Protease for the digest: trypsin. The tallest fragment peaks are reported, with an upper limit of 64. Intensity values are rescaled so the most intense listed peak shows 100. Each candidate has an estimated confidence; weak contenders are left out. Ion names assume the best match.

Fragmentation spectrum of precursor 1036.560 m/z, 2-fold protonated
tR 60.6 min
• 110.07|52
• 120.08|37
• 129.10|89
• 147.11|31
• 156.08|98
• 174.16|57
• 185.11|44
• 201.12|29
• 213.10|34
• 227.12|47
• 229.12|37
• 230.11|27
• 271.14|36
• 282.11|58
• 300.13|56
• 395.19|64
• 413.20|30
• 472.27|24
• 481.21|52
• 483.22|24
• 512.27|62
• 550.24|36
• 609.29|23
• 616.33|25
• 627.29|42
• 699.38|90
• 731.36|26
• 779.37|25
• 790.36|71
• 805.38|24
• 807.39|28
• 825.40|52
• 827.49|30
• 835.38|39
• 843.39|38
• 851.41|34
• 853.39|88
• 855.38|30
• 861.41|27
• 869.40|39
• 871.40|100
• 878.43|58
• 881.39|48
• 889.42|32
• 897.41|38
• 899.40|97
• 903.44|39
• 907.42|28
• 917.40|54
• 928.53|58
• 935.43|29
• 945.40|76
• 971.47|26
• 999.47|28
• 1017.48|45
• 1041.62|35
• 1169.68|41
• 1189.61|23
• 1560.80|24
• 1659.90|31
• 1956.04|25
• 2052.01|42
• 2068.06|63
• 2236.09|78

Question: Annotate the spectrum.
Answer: 110.07 (H immonium), 282.11 (b3-H2O), 395.19 (b4-H2O), 413.20 (b4), 512.27 (b5), 609.29 (b6-H2O), 627.29 (b6), 699.38 (y6), 790.36 (b7), 827.49 (y7), 903.44 (b8), 928.53 (y8), 1041.62 (y9), 1169.68 (y10), 1659.90 (y14)

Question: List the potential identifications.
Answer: DPSLVDYIQITKPIYVAH
P(correct): 99%

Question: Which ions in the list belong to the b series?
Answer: b4, b5, b6, b7 and b8.

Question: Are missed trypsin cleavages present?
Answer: None were missed.

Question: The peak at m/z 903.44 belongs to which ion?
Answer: Peak at m/z 903.44, assigned b8: the first 8 residues (DPSLVDYI), charge 1+.